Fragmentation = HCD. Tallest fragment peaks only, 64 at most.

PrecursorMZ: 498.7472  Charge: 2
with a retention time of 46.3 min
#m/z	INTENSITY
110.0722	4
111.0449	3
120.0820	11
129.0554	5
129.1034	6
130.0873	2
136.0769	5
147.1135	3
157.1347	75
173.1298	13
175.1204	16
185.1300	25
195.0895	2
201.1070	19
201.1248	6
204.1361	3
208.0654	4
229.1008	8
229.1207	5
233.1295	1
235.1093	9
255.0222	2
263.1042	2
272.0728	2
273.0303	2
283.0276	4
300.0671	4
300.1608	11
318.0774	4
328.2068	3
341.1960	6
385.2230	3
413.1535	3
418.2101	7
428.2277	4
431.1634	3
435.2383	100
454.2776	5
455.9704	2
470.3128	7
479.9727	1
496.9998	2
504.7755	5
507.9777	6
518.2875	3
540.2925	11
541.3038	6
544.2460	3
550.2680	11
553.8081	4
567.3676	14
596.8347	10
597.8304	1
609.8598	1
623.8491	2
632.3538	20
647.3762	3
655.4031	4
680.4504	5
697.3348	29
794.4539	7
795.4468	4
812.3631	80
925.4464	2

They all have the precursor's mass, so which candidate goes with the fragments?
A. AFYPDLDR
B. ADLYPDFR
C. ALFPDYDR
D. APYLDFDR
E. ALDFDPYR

E, that is, ALDFDPYR. Per candidate, the matched b and y ions number 2 for A, 4 for B, 4 for C, 2 for D and 8 for E.

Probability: 0.99
Ion assignments: y3 435.2383, y6 812.3631, a2 157.1347, y5 697.3348, b2 185.1300, y1 175.1204, b3 300.1608, y4 550.2680, imm. F 120.0820, internal-DF-CO 235.1093, y3-NH3 418.2101, internal-LD-CO 201.1248, imm. Y 136.0769, internal-LD 229.1207, b5-H2O 544.2460, internal-DF 263.1042, y7 925.4464